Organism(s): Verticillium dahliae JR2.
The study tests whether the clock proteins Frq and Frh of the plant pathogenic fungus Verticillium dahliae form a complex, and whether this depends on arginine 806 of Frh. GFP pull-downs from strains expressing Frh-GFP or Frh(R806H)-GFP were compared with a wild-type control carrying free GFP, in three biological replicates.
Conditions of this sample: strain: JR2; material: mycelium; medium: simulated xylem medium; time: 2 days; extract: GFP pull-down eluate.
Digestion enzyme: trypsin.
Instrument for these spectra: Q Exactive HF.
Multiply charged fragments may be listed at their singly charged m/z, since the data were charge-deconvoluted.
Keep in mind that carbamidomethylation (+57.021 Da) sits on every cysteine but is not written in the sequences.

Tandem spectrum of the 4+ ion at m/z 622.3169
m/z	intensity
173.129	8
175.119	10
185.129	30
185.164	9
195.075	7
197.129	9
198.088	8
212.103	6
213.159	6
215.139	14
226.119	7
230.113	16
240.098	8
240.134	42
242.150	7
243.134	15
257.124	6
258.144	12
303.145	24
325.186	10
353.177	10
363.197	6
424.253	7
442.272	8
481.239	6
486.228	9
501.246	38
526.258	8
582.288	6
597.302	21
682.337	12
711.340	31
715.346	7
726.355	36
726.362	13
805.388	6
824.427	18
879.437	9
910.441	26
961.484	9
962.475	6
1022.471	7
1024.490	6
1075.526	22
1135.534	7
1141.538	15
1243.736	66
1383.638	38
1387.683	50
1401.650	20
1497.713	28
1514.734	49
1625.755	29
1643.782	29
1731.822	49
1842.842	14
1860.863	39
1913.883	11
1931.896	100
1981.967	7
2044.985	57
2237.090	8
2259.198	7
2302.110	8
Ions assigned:
- 303.145: y2+ +HF
- 501.246: y4+ +PT
- 726.355: y6+ +PQ
- 910.441: y8+ +PS
- 1387.683: y12+
- 1731.822: y15+ +SQE
- 1860.863: y16+ +E
- 1931.896: y17+ +A
- 2044.985: y18+ +L
- 682.337: y18+++
- 2302.110: y21+ +GTV
- 185.129: b2+ +AL
- 242.150: b3+ +G
- 1842.842: y16-H2O+
- 1913.883: y17-H2O+
- 325.186: b4-H2O+
- 424.253: b5-H2O+
- 185.164: VL-CO internal
- 213.159: VL internal
- 226.119: PQ internal
- 240.134: GTV-H2O internal
- 258.144: GTV internal
Best candidate: ALGTVLAESQEPSRHPSPQPTHF, 0.99
PTMs: none
Formula: C109H168N32O35
Theoretical neutral mass: 2485.2350 Da
Mass error: +1.4 ppm
Share of listed intensity explained: 49%
Bond coverage: 11 of 22
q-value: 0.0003
Neutral mass: 2485.238 Da
Order not shown by the fragments: A1-L2, T4-V5, S9-E11, P12-H15, P16-S17, P18-Q19, P20-T21, H22-F23